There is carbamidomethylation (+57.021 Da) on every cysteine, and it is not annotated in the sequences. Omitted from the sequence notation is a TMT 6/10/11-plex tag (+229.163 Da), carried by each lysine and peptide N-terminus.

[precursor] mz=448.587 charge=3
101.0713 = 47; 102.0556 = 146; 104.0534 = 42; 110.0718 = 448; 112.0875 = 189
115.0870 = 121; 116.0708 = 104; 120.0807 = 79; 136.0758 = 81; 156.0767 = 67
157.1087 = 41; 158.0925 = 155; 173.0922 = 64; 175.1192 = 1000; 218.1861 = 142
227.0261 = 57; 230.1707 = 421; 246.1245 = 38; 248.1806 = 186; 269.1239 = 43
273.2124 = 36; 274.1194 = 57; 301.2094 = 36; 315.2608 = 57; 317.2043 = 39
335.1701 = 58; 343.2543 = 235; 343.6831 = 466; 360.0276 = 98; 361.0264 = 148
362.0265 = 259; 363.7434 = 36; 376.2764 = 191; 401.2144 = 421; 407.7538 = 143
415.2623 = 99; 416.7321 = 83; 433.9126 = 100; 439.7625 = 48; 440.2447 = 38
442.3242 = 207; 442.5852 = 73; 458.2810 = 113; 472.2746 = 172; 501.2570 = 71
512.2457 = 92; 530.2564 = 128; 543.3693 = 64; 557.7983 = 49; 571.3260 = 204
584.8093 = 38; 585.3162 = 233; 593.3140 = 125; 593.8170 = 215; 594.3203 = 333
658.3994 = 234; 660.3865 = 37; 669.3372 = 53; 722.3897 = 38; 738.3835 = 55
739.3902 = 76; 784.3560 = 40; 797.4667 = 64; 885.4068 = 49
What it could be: {"IVTDREPER": "99%"}
Modifications: only the fixed ones
Molecular formula: C54[13C]4H99N16[15N]O19
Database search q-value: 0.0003
From protein: GATOR1 complex protein DEPDC5 (Depdc5, A0A8I5YBC5)
Position in protein: 1257-1265
Protein's organism: Rattus norvegicus
Observed mass: 1342.739 Da
Residues the ladder does not order: P7-E8
Identified fragments: imm(E) (102.0556); imm(R-NH3) (112.0875); y1-H2O (157.1087); y1-NH3 (158.0925); y1 (175.1192); whole tag (230.1707); a1 (315.2608); y5-NH3(2+) (335.1701); b1 (343.2543); y5(2+) (343.6831); y3 (401.2144); b5(2+) (407.7538); b2 (442.3242); prec-H2O(3+) (442.5852); b6(2+) (472.2746); y8(2+) (501.2570); y4-H2O (512.2457); y4 (530.2564); b3 (543.3693); b8(2+) (585.3162); b4 (658.3994); y5-NH3 (669.3372); y6-NH3 (784.3560); b5-NH3 (797.4667); y7-NH3 (885.4068)

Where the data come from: The sample under study is from Rattus norvegicus. Sample conditions: material: adenohypophysis; multiplexed conditions: negative control and GnRH (gonadorelin) treated. Digestion: trypsin. Fragmentation was carried out by HCD, with Q Exactive HF as the instrument.